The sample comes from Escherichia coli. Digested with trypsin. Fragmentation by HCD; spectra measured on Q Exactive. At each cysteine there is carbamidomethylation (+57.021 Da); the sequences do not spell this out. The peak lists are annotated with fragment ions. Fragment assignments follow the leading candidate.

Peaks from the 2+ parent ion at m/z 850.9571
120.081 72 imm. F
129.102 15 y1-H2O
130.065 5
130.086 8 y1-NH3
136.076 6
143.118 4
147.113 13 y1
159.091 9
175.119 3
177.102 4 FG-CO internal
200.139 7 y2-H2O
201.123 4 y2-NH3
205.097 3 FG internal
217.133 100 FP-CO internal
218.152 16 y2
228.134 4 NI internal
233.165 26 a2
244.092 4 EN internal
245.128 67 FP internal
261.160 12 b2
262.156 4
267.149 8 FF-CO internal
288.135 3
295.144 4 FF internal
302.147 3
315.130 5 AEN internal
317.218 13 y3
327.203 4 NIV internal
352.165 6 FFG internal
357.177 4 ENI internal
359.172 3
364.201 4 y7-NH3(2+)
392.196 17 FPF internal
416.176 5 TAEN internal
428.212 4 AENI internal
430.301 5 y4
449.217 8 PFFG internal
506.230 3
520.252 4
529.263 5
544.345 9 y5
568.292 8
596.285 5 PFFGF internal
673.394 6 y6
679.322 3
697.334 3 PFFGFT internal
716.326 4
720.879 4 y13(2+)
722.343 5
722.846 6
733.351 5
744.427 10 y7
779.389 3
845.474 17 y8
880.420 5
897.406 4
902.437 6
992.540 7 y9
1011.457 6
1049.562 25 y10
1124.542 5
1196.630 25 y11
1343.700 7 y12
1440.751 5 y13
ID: LFPFFGFTAENIVAK
Match confidence: 99%
Modified residues: none
Theoretical neutral mass: 1699.8974 Da
Explained intensity: 83%
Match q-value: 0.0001
Organism: Escherichia coli
Measured neutral mass: 1699.900 Da